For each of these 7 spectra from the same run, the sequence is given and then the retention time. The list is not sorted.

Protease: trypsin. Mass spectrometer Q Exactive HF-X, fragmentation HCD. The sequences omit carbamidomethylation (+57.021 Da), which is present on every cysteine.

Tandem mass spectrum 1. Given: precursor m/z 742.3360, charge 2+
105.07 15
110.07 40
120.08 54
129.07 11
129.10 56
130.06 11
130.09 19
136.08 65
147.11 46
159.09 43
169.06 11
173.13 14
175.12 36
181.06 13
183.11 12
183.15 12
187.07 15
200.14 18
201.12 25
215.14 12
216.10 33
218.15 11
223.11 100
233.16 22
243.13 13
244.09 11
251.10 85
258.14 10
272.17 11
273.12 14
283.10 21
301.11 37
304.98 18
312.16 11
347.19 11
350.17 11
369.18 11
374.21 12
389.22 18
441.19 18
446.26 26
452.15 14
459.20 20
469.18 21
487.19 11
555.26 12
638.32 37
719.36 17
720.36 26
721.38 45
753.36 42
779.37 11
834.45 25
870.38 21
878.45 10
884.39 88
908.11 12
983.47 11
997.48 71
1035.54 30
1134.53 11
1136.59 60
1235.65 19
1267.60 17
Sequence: EGNWLMDYTAQR
Confidence: very high, 99%
Ion assignments: 136.08 [imm Y]; 159.09 [imm W]; 169.06 [b2-H2O]; 175.12 [y1]; 187.07 [b2]; 273.12 [a3]; 283.10 [b3-H2O]; 301.11 [b3]; 374.21 [y3]; 459.20 [a4]; 469.18 [b4-H2O]; 487.19 [b4]; 638.32 [y5]; 753.36 [y6]; 884.39 [y7]; 997.48 [y8]
RT (min): 68.6

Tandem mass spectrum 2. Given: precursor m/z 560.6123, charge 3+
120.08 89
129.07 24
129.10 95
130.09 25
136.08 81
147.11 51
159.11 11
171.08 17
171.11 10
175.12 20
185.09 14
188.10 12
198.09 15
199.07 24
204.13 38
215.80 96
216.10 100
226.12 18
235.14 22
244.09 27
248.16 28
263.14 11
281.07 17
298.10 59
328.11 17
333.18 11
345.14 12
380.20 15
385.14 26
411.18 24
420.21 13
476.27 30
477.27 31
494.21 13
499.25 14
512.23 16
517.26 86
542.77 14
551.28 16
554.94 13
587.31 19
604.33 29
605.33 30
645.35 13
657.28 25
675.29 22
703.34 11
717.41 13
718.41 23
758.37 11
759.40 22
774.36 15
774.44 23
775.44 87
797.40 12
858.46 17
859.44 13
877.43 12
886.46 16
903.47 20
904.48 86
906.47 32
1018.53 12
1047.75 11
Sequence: CHLTYVFNKPSEGK
Confidence: very high, 99%
Ion assignments: 120.08 [imm F]; 129.10 [y1-H2O]; 130.09 [y1-NH3]; 136.08 [imm Y]; 147.11 [y1]; 204.13 [y2]; 298.10 [b2]; 333.18 [y3]; 380.20 [y7++]; 411.18 [b3]; 420.21 [y4]; 494.21 [b4-H2O]; 499.25 [y5-H2O]; 512.23 [b4]; 517.26 [y5]; 645.35 [y6]; 657.28 [b5-H2O]; 675.29 [b5]; 759.40 [y7]; 774.36 [b6]; 906.47 [y8]
RT (min): 42.5

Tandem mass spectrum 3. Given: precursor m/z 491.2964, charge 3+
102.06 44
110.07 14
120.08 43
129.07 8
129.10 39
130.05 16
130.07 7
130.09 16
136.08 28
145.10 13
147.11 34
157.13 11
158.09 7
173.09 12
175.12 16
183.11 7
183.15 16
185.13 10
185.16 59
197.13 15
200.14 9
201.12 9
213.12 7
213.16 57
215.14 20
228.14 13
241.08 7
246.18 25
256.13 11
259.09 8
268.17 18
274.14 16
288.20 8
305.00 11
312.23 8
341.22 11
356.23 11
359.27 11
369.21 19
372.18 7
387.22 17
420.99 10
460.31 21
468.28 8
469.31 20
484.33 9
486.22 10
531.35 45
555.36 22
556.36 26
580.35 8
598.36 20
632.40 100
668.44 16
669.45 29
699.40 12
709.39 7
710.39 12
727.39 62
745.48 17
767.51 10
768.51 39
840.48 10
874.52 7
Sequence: KLNLEEITATLVK
Confidence: very high, 99%
Ion assignments: 102.06 [imm E]; 129.10 [y1-H2O]; 130.09 [y1-NH3]; 147.11 [y1]; 246.18 [y2]; 256.13 [int. TAT-H2O]; 274.14 [int. TAT]; 341.22 [int. LNL]; 356.23 [b3]; 359.27 [y3]; 372.18 [int. LEE]; 387.22 [int. ITAT]; 460.31 [y4]; 469.31 [b4]; 486.22 [int. NLEE]; 531.35 [y5]; 580.35 [b5-H2O]; 598.36 [b5]; 632.40 [y6]; 699.40 [a6]; 709.39 [b6-H2O]; 727.39 [b6]; 745.48 [y7]; 840.48 [b7]; 874.52 [y8]
RT (min): 79.1

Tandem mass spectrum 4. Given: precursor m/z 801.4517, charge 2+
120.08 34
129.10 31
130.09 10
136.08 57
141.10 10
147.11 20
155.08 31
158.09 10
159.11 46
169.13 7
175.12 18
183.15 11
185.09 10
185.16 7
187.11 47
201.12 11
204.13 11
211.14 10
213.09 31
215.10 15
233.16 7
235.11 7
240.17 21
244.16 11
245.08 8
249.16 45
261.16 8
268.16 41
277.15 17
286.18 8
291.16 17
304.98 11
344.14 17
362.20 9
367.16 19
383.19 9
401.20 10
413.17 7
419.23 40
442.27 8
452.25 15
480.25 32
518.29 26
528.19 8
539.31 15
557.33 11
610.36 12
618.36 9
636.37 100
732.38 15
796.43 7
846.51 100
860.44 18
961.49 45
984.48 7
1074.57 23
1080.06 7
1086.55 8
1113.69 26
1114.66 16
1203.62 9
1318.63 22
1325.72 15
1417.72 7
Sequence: YLPDPGIPIPPPTPK
Confidence: very high, 99%
Ion assignments: 129.10 [y1-H2O]; 130.09 [y1-NH3]; 136.08 [imm Y]; 147.11 [y1]; 244.16 [y2]; 249.16 [a2]; 268.16 [int. PGI]; 277.15 [b2]; 367.16 [int. PDPG]; 383.19 [int. DPGI]; 442.27 [y4]; 539.31 [y5]; 557.33 [y11++]; 618.36 [y6-H2O]; 636.37 [y6]; 846.51 [y8]; 1113.69 [y11]; 1325.72 [y13]
RT (min): 76.0

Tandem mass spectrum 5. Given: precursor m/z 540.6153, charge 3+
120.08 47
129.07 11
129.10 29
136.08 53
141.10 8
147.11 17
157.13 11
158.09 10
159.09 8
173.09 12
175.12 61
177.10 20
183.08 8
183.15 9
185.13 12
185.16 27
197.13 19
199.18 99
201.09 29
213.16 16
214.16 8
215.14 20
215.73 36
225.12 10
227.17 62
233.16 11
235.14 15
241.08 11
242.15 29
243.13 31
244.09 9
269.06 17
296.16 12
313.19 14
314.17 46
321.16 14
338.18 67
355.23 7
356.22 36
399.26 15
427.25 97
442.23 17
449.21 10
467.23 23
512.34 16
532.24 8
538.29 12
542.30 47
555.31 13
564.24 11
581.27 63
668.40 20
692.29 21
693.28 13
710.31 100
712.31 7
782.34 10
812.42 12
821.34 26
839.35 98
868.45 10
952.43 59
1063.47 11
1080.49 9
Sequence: LIEALQLEENEYR
Confidence: very high, 99%
Ion assignments: 136.08 [imm Y]; 157.13 [int. AL-CO]; 158.09 [y1-NH3]; 173.09 [int. EA-CO]; 175.12 [y1]; 183.08 [int. EA-H2O]; 185.13 [int. AL]; 199.18 [a2]; 201.09 [int. EA]; 214.16 [int. LQ-CO]; 215.14 [int. IE-CO]; 225.12 [int. IE-H2O]; 227.17 [b2]; 242.15 [int. LQ]; 243.13 [int. IE]; 244.09 [int. EN]; 296.16 [int. IEA-H2O]; 313.19 [int. ALQ]; 314.17 [int. IEA]; 321.16 [y2-NH3]; 338.18 [y2]; 355.23 [int. LQL]; 356.22 [b3]; 399.26 [a4]; 427.25 [b4]; 442.23 [int. EALQ]; 449.21 [y3-H2O]; 467.23 [y3]; 532.24 [y8-NH3++]; 564.24 [y4-NH3]; 581.27 [y4]; 668.40 [b6]; 693.28 [y5-NH3]; 710.31 [y5]; 821.34 [y6-H2O]; 839.35 [y6]; 952.43 [y7]; 1063.47 [y8-NH3]; 1080.49 [y8]
RT (min): 67.4

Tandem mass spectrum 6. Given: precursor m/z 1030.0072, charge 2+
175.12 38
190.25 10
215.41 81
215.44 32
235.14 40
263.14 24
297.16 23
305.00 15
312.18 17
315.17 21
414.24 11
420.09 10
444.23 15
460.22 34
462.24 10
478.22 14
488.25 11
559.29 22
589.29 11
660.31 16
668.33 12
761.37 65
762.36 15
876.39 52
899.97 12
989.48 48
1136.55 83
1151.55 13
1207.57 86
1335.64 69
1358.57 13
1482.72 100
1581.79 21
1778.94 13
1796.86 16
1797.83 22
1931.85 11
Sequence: YVGGTVFQAFLDTANYHR
Confidence: very high, 99%
Ion assignments: 175.12 [y1]; 235.14 [a2]; 263.14 [b2]; 312.18 [y2]; 315.17 [int. VGGT]; 460.22 [b5-H2O]; 478.22 [b5]; 559.29 [b6-H2O]; 589.29 [y4]; 660.31 [y5]; 668.33 [y11++]; 761.37 [y6]; 876.39 [y7]; 989.48 [y8]; 1136.55 [y9]; 1207.57 [y10]; 1335.64 [y11]; 1482.72 [y12]; 1581.79 [y13]; 1796.86 [y16]
RT (min): 87.2

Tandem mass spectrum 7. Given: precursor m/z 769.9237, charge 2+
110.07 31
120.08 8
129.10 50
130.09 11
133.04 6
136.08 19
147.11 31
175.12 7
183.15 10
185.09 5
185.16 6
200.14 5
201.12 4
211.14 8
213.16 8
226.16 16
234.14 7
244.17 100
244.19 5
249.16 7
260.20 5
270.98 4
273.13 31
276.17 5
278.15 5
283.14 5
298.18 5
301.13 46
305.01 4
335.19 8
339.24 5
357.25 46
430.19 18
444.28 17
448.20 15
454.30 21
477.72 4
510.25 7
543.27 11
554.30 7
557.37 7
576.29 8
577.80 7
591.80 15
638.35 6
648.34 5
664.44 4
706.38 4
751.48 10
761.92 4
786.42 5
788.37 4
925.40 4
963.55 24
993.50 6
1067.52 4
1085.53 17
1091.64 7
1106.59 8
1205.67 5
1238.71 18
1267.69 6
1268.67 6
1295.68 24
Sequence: HYFKPDSPIPIPK
Confidence: very high, 99%
Ion assignments: 110.07 [imm H]; 120.08 [imm F]; 129.10 [y1-H2O]; 130.09 [y1-NH3]; 136.08 [imm Y]; 147.11 [y1]; 183.15 [int. PI-CO]; 185.09 [int. SP]; 211.14 [int. PI]; 226.16 [y2-H2O]; 244.17 [y2]; 273.13 [a2]; 276.17 [int. FK]; 298.18 [int. SPI]; 301.13 [b2]; 339.24 [y3-H2O]; 357.25 [y3]; 430.19 [b3-H2O]; 448.20 [b3]; 454.30 [y4]; 477.72 [b8-H2O++]; 543.27 [b9++]; 576.29 [b4]; 591.80 [b10++]; 648.34 [b11++]; 664.44 [y6]; 788.37 [b6]; 963.55 [y9]; 1067.52 [b9-H2O]; 1085.53 [b9]; 1091.64 [y10]; 1238.71 [y11]; 1267.69 [a11]; 1295.68 [b11]
RT (min): 56.3